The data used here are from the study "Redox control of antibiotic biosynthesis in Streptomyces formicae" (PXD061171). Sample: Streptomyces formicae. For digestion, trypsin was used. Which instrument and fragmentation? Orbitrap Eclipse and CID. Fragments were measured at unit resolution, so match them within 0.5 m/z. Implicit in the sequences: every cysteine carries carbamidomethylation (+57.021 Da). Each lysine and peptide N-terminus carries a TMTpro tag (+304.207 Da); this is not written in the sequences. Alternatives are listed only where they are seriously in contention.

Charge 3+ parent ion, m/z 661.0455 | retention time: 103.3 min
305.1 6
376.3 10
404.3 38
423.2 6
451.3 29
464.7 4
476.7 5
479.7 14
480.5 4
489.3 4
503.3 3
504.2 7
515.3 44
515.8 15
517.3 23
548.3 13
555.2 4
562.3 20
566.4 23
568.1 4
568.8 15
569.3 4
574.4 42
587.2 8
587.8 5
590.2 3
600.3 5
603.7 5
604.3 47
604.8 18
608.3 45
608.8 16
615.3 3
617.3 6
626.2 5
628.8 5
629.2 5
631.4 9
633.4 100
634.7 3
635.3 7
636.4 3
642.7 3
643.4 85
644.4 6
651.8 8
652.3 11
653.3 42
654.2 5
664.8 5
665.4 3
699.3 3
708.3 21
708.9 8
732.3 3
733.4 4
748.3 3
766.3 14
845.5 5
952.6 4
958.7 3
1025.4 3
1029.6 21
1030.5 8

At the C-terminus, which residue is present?
Lysine, written K.

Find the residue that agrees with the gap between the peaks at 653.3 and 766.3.
The observed gap, 113.0, agrees with the residue mass of leucine or isoleucine (L/I), 113.1.

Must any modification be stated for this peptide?
No, there is none to report.

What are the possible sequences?
DSPAGLLAWISDK (confidence 99%)

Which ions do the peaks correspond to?
* 423.2 = b6++
* 451.3 = y1
* 476.7 = y5++
* 479.7 = b7++
* 489.3 = b2-H2O
* 515.3 = b8++
* 548.3 = y2-H2O
* 566.4 = y2
* 568.8 = y7++
* 604.3 = b3
* 608.3 = b9++
* 635.3 = y3-H2O
* 653.3 = y3
* 654.2 = y3 iso1
* 664.8 = b10++
* 708.3 = b11++
* 732.3 = b5
* 766.3 = y4
* 845.5 = b6
* 952.6 = y5
* 1029.6 = b8
* 1030.5 = b8 iso1

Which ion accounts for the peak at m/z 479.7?
That peak, m/z 479.7, is b7++: the first 7 residues (DSPAGLL), charge 2+.

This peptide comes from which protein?
Epoxide hydrolase (KY5_0284c, A0A291Q137), residues 255 to 267.

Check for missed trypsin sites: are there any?
Zero missed sites.